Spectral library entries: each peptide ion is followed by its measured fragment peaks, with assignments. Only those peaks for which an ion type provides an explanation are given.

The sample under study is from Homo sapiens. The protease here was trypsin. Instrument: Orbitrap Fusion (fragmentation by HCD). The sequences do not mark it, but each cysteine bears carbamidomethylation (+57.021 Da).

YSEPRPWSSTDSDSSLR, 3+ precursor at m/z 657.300
1. 136.076 999 "imm. Y"
2. 175.071 102 "internal SS"
3. 175.118 218 "y1"
4. 223.107 255 "a2"
5. 233.092 149 "b2-H2O"
6. 462.267 428 "y4"
7. 664.323 508 "y6"
8. 779.353 331 "y7"
9. 787.365 242 "y14-NH3(2+)"
10. 795.880 975 "y14(2+)"
11. 860.393 294 "y15(2+)"
12. 903.918 551 "y16(2+)"
13. 967.421 169 "y9"
Assignment confidence: 99%